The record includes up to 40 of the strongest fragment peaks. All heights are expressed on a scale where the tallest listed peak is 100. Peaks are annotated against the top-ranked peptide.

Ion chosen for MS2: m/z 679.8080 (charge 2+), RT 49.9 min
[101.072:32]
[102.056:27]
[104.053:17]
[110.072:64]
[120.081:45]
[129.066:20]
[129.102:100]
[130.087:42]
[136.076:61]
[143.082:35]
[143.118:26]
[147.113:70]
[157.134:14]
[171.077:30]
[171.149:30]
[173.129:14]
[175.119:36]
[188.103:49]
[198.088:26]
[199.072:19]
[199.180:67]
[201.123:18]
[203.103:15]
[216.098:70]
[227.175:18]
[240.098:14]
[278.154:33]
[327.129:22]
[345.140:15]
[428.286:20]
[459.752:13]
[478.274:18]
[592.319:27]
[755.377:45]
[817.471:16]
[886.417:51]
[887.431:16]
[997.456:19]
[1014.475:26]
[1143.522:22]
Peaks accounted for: 147.113 = y1+; 278.154 = y2+; 478.274 = y4+; 592.319 = y5+; 755.377 = y6+; 886.417 = y7+; 1014.475 = y8+; 1143.522 = y9+; 216.098 = b2+; 345.140 = b3+; 129.102 = y1-H2O+; 130.087 = y1-NH3+; 997.456 = y8-NH3+; 198.088 = b2-H2O+; 199.072 = b2-NH3+; 327.129 = b3-H2O+; 188.103 = a2+; 173.129 = int SL-CO; 201.123 = int SL; 101.072 = Imm-Q; 102.056 = Imm-E; 104.053 = Imm-M; 136.076 = Imm-Y
Suggested sequence: NTEQMYNSLMK (99%)
Mods: none | Mass error: +0.6 ppm | Bonds covered: 8 of 10 | Residues whose order the peaks leave open: N1-T2, S8-L9

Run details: Sample species: Homo sapiens. Sample conditions: material: liver tissue; method: LC-MS/MS, Q Exactive HF. Fragmentation technique: HCD.